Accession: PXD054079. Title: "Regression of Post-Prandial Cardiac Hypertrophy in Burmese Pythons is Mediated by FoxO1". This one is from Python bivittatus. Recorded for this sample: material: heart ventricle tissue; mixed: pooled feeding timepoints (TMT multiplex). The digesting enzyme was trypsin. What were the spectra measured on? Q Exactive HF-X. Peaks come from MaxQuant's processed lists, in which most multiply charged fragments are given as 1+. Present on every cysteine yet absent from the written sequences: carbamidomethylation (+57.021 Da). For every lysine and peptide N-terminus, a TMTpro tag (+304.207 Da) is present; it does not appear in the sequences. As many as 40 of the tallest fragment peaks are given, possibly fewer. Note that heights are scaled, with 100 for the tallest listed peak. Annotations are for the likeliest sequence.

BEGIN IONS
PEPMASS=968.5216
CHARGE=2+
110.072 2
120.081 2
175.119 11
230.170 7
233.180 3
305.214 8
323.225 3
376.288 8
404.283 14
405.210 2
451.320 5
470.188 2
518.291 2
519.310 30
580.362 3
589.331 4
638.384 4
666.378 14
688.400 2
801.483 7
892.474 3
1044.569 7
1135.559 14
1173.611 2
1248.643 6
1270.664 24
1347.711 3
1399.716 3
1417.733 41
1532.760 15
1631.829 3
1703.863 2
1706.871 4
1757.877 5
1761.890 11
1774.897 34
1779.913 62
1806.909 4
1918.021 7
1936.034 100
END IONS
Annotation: {"immonium F": 120.081, "y1": 175.119, "intact tag": 305.214, "a1": 376.288, "b1": 404.283, "y3": 405.210, "internal PENQ[Deamidated]": 470.188, "y4": 518.291, "b2": 519.310, "y5": 589.331, "a3": 638.384, "b3": 666.378, "y6": 688.400, "y7": 801.483, "b5": 892.474, "y9": 1044.569, "b7": 1135.559, "y10": 1173.611, "b8": 1248.643, "y11": 1270.664, "b9": 1347.711, "y12-H2O": 1399.716, "y12": 1417.733, "y13": 1532.760, "precursor": 1936.034}
Putative peptide: VDFPENQ[Deamidated]LVALTER
Est. probability: 80%
Other candidates: VDFPEN[Deamidated]QLVALTER (20%)
Localization is not certain.
Protein: Malate dehydrogenase (MDH2, A0A9F2WB68) | Protein positions: 216-229 | Species: Python bivittatus | Precursor neutral mass: 1935.029 Da